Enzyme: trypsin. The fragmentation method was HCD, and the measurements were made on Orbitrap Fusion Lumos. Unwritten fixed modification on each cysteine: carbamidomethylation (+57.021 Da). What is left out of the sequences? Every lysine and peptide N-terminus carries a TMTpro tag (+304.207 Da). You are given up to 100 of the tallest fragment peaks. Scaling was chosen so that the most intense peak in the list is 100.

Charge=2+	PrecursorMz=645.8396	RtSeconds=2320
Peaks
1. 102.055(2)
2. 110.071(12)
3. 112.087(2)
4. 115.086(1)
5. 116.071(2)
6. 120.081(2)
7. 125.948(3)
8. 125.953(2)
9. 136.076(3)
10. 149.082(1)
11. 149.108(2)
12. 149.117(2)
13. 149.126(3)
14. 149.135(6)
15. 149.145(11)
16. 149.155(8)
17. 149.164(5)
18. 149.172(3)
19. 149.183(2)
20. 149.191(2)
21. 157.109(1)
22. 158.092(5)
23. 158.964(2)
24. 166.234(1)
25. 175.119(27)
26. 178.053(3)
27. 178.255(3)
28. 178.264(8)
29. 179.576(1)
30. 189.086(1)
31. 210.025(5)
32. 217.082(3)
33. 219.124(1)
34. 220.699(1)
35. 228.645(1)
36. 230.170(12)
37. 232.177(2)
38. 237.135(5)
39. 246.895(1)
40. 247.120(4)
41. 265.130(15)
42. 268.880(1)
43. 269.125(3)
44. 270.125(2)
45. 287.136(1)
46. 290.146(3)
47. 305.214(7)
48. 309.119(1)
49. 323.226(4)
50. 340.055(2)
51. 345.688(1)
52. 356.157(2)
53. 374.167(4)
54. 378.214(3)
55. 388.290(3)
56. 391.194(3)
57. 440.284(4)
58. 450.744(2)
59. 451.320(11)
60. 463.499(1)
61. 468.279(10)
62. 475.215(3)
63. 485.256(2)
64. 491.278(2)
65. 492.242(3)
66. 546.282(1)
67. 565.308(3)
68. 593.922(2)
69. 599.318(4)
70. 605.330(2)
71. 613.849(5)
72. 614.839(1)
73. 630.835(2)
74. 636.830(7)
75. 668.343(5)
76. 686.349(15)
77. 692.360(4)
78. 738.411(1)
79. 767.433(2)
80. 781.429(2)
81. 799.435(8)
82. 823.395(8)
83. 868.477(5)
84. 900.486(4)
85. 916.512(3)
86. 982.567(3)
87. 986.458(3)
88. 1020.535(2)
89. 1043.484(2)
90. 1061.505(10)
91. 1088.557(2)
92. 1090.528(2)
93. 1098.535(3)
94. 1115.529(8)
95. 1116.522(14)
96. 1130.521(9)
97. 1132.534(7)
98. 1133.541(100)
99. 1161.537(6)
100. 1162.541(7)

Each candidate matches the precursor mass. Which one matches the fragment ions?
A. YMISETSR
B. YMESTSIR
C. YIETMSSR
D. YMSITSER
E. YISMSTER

Answer D: YMSITSER. Matched b and y fragment ions: 8 for A, 5 for B, 3 for C, 11 for D and 5 for E.

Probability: 99%
Peak assignments: 175.119 = y1, 686.349 = b3, 468.279 = b1, 823.395 = y7, 799.435 = b4, 636.830 = p-H2O 2+, 305.214 = tag ion, 158.092 = y1-NH3, 668.343 = b3-H2O, 599.318 = b2, 900.486 = b5, 692.360 = y6, 374.167 = y3-NH3, 440.284 = a1, 136.076 = imm(Y), 492.242 = y4, 391.194 = y3, 475.215 = y4-NH3, 112.087 = imm(R-NH3), 102.055 = imm(E), 781.429 = b4-H2O, 605.330 = y5, 287.136 = y2-NH3, 157.109 = y1-H2O